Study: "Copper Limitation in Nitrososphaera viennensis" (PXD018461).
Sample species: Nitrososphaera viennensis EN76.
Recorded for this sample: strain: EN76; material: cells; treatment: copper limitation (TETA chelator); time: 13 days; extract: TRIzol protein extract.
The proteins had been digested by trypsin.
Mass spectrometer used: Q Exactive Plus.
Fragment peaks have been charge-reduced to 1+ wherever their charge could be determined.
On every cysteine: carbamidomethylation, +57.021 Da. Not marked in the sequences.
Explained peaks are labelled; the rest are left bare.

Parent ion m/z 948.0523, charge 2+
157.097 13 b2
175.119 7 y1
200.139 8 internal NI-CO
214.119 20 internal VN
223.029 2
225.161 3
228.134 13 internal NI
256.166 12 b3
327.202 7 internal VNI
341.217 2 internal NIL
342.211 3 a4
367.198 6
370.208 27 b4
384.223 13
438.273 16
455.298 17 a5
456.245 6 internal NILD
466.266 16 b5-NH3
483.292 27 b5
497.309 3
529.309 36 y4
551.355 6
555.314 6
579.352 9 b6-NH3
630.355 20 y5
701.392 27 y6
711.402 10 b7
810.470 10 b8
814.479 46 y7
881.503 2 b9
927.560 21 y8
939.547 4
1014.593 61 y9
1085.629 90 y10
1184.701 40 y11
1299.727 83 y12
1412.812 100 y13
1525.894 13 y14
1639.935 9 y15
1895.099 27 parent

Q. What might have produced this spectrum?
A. GVVNILDVASILATPKER
Assignment confidence: 0.99

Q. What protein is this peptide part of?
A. Putative inosine-5'-monophosphate dehydrogenase (NVIE_023640, A0A060HJ75), residues 140 to 157.

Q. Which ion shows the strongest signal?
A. At m/z 1412.812: y13, corresponding to the last 13 residues (LDVASILATPKER), charge 1+.

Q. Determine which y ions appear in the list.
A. y1, y4, y5, y6, y7, y8, y9, y10, y11, y12, y13, y14 and y15.